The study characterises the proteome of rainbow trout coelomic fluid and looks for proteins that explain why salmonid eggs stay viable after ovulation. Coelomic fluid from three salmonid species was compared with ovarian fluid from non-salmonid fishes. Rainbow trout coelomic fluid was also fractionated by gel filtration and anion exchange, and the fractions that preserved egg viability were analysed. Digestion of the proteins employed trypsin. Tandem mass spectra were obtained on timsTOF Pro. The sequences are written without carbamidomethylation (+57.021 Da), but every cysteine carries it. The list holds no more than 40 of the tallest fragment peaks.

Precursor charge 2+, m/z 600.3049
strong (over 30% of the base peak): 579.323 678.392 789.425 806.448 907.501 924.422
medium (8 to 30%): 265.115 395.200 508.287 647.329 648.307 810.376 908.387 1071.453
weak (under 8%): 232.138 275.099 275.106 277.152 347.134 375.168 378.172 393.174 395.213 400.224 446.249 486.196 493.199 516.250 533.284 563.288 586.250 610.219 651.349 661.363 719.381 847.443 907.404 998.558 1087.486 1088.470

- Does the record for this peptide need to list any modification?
  No, there is none to report.

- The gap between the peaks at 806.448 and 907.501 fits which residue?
  They sit 101.053 apart, and that matches threonine (T) (residue mass 101.048).

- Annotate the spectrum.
  y2	232.14
a2	265.12
b2-H2O	275.11
int. LY	277.15
int. YTQ-H2O	375.17
y3-NH3	378.17
int. YTQ	393.17
y3	395.20
y7-NH3^2	395.21
y4	508.29
y5	579.32
y6-NH3	661.36
y6	678.39
y7-NH3	789.43
y7	806.45
y8	907.50

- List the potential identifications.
  #1 EYTQVALYGR (99%)

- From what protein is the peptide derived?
  Prostaglandin-H2 D-isomerase-like isoform X1 (LOC113079611, A0A6P6NGB3, Carassius auratus), residues 136 to 145 (not unique: other genes encoding it, 10).

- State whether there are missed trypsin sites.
  No, none.

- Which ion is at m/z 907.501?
  m/z 907.501 is due to y8, that is, the last 8 residues (TQVALYGR), charge 1+.

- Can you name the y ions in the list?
  y2, y3, y4, y5, y6, y7 and y8.